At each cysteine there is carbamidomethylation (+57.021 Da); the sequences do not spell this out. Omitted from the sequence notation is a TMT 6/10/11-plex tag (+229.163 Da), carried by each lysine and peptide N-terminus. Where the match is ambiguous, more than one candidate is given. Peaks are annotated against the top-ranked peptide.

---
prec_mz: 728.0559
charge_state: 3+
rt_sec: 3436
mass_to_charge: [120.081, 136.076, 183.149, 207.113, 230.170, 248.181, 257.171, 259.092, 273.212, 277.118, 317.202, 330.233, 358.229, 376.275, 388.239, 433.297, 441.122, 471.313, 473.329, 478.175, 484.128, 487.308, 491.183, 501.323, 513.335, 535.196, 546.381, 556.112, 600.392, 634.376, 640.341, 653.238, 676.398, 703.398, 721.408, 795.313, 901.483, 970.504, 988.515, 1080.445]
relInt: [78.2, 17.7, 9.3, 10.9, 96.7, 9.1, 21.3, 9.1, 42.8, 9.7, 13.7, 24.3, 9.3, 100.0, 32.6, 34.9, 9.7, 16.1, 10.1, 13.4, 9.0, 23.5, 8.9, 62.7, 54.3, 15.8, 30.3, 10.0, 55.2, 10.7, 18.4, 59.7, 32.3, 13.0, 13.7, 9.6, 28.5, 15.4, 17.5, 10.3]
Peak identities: 376.275 [y1] | 513.335 [y2] | 257.171 [y2^2] | 676.398 [y3] | 317.202 [b1] | 388.239 [b2] | 501.323 [b3] | 600.392 [b4] | 901.483 [b7] | 988.515 [b8] | 970.504 [b8-H2O] | 473.329 [a3] | 259.092 [int EE] | 277.118 [int FE] | 120.081 [imm F] | 136.076 [imm Y] | 230.170 [tag ion]
Top candidate: SAIVEGDSFEEIYHK
Assignment confidence: 0.99
PTMs: only the fixed ones
Error: +4.5 ppm
Cleavages seen: 9 of 14
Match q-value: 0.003
Taxon: Mus musculus
Specificity: one end was not made by the enzyme
Stretches of unproven order: E5-D7, F9-I12

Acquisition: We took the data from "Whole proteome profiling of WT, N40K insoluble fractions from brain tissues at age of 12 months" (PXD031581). Sample: Mus musculus. Sample conditions: run type: fraction series; material: hippocampus; time: 12 months of age; extract: RIPA-insoluble fraction (8 M urea, 2% SDS); tmt mix: wild type and N40K transgenic; fraction: 36. The peptides come from proteins digested with trypsin. These are HCD spectra acquired on Q Exactive HF.